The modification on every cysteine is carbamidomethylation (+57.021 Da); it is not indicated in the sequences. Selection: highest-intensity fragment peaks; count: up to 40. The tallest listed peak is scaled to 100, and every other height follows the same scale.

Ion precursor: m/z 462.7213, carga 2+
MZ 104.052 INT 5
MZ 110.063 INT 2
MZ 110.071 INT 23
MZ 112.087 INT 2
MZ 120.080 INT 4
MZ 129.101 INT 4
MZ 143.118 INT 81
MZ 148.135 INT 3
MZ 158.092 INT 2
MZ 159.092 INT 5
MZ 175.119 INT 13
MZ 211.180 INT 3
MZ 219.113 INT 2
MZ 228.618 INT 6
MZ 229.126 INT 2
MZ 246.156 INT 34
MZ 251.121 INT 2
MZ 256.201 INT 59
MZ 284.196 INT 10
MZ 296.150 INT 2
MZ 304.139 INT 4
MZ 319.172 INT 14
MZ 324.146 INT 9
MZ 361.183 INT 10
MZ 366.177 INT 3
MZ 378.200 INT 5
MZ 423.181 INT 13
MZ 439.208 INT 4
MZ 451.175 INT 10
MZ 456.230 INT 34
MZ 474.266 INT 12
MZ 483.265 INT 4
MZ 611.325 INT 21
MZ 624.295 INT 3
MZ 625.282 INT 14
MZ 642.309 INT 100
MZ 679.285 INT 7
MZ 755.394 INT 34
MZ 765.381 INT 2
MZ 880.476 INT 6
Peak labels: 175.12 -> y1 +R, 246.16 -> y2 +A, 361.18 -> y3 +D, 474.27 -> y4 +L, 611.33 -> y5 +H, 451.18 -> b4, 679.29 -> b6 +LD, 158.09 -> y1-NH3, 423.18 -> a4, 366.18 -> int HLD, 104.05 -> Imm-M, 110.07 -> Imm-H, 112.09 -> Imm-R-NH3
Likeliest peptide: [-17.0265]-QAMHLDAR (very high)
PTMs: cyclisation to pyroglutamate on the N-terminus
Molecular formula: C38H61N13O12S
Calculated mass: 923.4283 Da
Precursor error: -0.3 ppm
Explained intensity: 27%
Observed mass: 923.428 Da

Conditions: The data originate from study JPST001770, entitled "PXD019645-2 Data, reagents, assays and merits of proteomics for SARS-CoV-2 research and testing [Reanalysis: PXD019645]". The peptides come from proteins digested with trypsin. What were the spectra measured on? Orbitrap Fusion Lumos.